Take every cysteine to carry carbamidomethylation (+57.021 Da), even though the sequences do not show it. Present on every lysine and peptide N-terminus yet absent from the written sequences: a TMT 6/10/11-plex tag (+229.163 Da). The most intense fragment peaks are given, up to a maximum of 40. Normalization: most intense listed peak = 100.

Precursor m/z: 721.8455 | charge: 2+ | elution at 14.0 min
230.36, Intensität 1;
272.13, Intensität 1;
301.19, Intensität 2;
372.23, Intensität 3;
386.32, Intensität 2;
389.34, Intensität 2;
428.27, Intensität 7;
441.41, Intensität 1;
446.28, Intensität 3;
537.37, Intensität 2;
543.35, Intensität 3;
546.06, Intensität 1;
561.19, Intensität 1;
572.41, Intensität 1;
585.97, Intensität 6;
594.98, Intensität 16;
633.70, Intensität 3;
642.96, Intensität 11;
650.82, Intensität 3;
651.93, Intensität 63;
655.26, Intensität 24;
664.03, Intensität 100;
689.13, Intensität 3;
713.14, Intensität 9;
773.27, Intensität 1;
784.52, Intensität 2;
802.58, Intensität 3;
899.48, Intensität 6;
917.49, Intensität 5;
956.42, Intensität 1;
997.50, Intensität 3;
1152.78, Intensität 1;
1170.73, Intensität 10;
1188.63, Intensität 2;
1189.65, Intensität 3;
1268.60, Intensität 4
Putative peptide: AASLT[Phospho]EDRDR (prob. 90%); AAS[Phospho]LTEDRDR (prob. 10%)
Modified residues: phosphorylation on T5 | Molecular formula: C52[13C]4H97N17[15N]O24P | Calculated monoisotopic mass: 1441.6765 Da | Precursor error: -0.1 ppm | Bond coverage: 5 of 9 | Source protein: Eukaryotic translation initiation factor 4 gamma 1 (EIF4G1, Q04637) | Measured neutral mass: 1441.676 Da
Ions assigned, assuming the first: [(446.28, "y3"), (301.19, "b1"), (372.23, "b2"), (572.41, "b4"), (997.50, "b7"), (1268.60, "b9"), (272.13, "y2-18"), (428.27, "y3-18"), (543.35, "y4-18"), (655.26, "b5-98"), (784.52, "b6-98"), (899.48, "b7-98"), (1170.73, "b9-98"), (585.97, "b9-98^2"), (713.14, "precursor-18^2")]

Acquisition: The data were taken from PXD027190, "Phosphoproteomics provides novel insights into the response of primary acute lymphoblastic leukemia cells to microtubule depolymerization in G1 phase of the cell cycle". Species sampled: Homo sapiens. Proteins were subjected to digestion with trypsin. The measurements were made on Orbitrap Fusion Lumos. The fragment scans are low resolution (about ±0.5 m/z).